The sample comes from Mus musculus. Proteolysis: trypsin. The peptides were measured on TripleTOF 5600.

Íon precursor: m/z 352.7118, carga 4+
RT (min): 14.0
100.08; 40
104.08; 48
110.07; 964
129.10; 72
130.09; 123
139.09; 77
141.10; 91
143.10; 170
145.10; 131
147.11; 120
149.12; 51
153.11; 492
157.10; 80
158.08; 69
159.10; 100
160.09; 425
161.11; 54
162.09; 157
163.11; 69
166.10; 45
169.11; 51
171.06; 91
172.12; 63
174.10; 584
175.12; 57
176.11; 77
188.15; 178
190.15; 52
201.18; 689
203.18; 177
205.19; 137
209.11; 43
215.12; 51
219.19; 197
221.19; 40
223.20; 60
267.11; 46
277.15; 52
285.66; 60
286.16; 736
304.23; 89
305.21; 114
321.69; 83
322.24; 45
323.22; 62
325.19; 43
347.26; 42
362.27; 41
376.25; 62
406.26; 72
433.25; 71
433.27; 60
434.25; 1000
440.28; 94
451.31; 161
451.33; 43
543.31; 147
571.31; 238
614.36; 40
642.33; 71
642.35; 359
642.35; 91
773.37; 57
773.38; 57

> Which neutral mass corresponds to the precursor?
1406.818 Da, i.e. (m/z − 1.00728) × 4.

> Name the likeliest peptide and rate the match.
[iTRAQ8plex]-EHAMLAK[iTRAQ8plex]
Conf.: 0.95

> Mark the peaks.
110.07 = H immonium | 277.15 = b2-H2O++ | 286.16 = b2++ | 305.21 = intact tag | 406.26 = a1 | 434.25 = b1 | 451.31 = y1 | 543.31 = a2 | 571.31 = b2 | 614.36 = a3 | 642.35 = b3 | 773.38 = b4

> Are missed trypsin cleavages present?
No missed sites.

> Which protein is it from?
Eukaryotic peptide chain release factor GTP-binding subunit ERF3B (Gspt2, Q149F3), residues 335 to 341 (shared; other genes: 1).

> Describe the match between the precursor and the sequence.
Since the calculated m/z is 352.7114, the error works out to +1.1 ppm.

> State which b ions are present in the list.
b1, b2, b3 and b4.